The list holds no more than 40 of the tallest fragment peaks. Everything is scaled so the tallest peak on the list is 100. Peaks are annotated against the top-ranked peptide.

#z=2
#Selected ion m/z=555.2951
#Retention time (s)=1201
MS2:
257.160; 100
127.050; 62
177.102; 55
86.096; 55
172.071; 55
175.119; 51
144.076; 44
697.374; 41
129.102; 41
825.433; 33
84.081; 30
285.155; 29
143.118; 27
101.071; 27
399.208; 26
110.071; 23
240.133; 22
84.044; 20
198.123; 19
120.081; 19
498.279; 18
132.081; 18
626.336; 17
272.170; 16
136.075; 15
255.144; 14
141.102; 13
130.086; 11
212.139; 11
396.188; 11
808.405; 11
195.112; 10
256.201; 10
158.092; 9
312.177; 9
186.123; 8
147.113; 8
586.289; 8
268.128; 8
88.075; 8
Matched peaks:
y1 175.12
y2 312.18
y3 399.21
y4 498.28
y5 626.34
y6 697.37
y7 825.43
b1 172.07
b2 285.16
y1-NH3 158.09
y7-NH3 808.41
b2-NH3 268.13
b3-NH3 396.19
a1 144.08
a2 257.16
imm(Q-NH3) 84.04
imm(L/I) 86.10
imm(Q) 101.07
imm(H) 110.07
Hits: {"(+57.02)-NLQAQVSHR": 0.80, "something unlisted": 0.20}
Measured neutral mass: 1108.576 Da

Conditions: Runs compare knockout and wild-type samples across two acquisition batches. The later batch pairs liver and lung samples from individual knockout and wild-type animals; the earlier batch splits samples into H and L groups. Sample details: genotype: wild type. The digest was prepared with trypsin. The fragmentation method was HCD.